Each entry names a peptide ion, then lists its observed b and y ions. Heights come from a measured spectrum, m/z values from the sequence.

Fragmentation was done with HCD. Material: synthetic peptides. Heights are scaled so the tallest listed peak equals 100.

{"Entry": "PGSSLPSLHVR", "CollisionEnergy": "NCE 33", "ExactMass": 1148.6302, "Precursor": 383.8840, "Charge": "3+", "mz_values": [155.081, 175.119, 206.127, 242.114, 274.187, 329.146, 354.711, 411.246, 442.230, 524.330, 611.362, 708.415], "intensity_values": [17, 45, 13, 13, 8, 15, 25, 39, 12, 20, 53, 100], "ann": ["b2", "y1", "y3++", "b3", "y2", "b4", "y6++", "y3", "b5", "y4", "y5", "y6"]}

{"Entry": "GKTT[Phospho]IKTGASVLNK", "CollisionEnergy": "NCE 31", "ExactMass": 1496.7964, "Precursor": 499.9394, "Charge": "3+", "mz_values": [131.081, 147.113, 186.124, 261.156, 287.171, 374.240, 395.227, 405.710, 434.220, 459.274, 473.308, 513.255, 515.816, 560.340, 581.269, 606.323, 631.377, 656.847, 688.399, 709.364, 789.446, 917.541], "intensity_values": [5, 73, 100, 66, 17, 49, 5, 4, 5, 31, 13, 5, 11, 45, 11, 7, 20, 11, 79, 9, 98, 29], "ann": ["y2++", "y1", "b2", "y2", "b3", "y3", "y8++", "b7++", "b8++", "y9++", "y4", "b10++", "y10++", "y5", "b5", "y11++", "y6", "y12++", "y7", "b6", "y8", "y9"]}

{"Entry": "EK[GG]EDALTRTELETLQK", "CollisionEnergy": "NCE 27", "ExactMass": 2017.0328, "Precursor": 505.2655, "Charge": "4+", "mz_values": [147.113, 245.155, 275.171, 372.188, 388.255, 444.589, 489.303, 559.314, 609.838, 616.257, 618.346, 644.312, 666.380, 687.294, 700.854, 701.899, 759.412, 765.376, 823.933, 860.472], "intensity_values": [13, 2, 10, 5, 8, 3, 37, 5, 100, 2, 22, 21, 46, 19, 16, 17, 7, 5, 3, 3], "ann": ["y1", "y4++", "y2", "b2", "y3", "y11+++", "y4", "y9++", "y10++", "b4", "y5", "b10++", "y11++", "b5", "b11++", "y12++", "y13++", "b12++", "y14++", "y7"]}

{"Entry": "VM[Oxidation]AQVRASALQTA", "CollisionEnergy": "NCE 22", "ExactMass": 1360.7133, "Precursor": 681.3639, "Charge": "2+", "mz_values": [191.103, 247.111, 318.148, 319.161, 432.245, 446.207, 465.745, 503.282, 522.287, 522.793, 545.275, 586.316, 590.314, 631.830, 636.840, 661.352, 701.376, 772.413, 817.453, 859.445, 916.521, 930.483, 1043.567, 1044.580, 1115.617, 1171.625], "intensity_values": [31, 15, 5, 26, 6, 5, 9, 3, 19, 6, 6, 100, 2, 3, 69, 2, 4, 4, 6, 7, 3, 15, 35, 14, 12, 20], "ann": ["y2", "b2", "b3", "y3", "y4", "b4", "b9++", "y5", "b10++", "y10++", "b5", "b11++", "y6", "y12++", "b12++", "y7", "b6", "b7", "y8", "b8", "y9", "b9", "b10", "y10", "y11", "b11"]}

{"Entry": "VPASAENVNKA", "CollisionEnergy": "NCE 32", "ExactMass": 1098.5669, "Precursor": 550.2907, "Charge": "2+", "mz_values": [197.128, 218.150, 268.166, 332.193, 355.198, 431.261, 545.304, 669.320, 674.347, 745.384, 768.389, 832.416, 903.453], "intensity_values": [100, 22, 32, 24, 8, 6, 9, 11, 7, 8, 7, 15, 38], "ann": ["b2", "y2", "b3", "y3", "b4", "y4", "y5", "b7", "y6", "y7", "b8", "y8", "y9"]}

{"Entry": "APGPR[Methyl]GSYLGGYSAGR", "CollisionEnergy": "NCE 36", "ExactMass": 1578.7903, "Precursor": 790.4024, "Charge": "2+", "mz_values": [175.119, 226.119, 514.270, 667.316, 677.847, 780.400, 913.489, 943.463, 1027.532, 1030.495, 1087.517, 1190.595, 1277.627], "intensity_values": [51, 6, 10, 42, 12, 13, 10, 13, 34, 13, 100, 9, 10], "ann": ["y1", "b3", "b11++", "y7", "y13++", "y8", "b9", "y9", "b11", "y10", "y11", "b12", "b13"]}

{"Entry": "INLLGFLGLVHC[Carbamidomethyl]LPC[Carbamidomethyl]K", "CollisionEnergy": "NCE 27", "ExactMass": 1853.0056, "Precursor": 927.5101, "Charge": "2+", "mz_values": [147.113, 228.134, 341.218, 404.196, 454.302, 517.280, 658.392, 672.352, 677.311, 700.862, 757.405, 771.476, 813.947, 814.370, 870.968, 913.438, 1026.522, 1083.544, 1177.709, 1196.628, 1337.740, 1343.696, 1400.718, 1450.824, 1513.802, 1626.886], "intensity_values": [7, 59, 76, 82, 15, 11, 19, 9, 16, 20, 38, 15, 31, 40, 17, 25, 12, 100, 12, 42, 12, 23, 90, 47, 24, 7], "ann": ["y1", "b2", "b3", "y3", "b4", "y4", "b6", "y11++", "y5", "y12++", "y13++", "b7", "y14++", "y6", "y15++", "y7", "y8", "y9", "b11", "y10", "b12", "y11", "y12", "b13", "y13", "y14"]}

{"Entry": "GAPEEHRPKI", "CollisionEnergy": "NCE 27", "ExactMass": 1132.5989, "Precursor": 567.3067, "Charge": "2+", "mz_values": [129.066, 357.250, 484.204, 501.759, 503.277, 513.351, 538.796, 650.410, 777.364, 779.452, 908.495, 1005.548], "intensity_values": [2, 5, 2, 7, 100, 5, 2, 7, 5, 6, 4, 5], "ann": ["b2", "y3", "b5", "b9++", "y8++", "y4", "y9++", "y5", "b7", "y6", "y7", "y8"]}

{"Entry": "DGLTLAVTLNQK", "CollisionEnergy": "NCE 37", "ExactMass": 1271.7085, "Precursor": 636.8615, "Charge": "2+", "mz_values": [147.113, 173.056, 275.171, 286.140, 387.187, 389.214, 500.271, 502.298, 571.309, 603.346, 702.414, 773.452, 886.536, 987.583], "intensity_values": [10, 19, 26, 55, 47, 85, 6, 45, 5, 88, 67, 100, 43, 32], "ann": ["y1", "b2", "y2", "b3", "b4", "y3", "b5", "y4", "b6", "y5", "y6", "y7", "y8", "y9"]}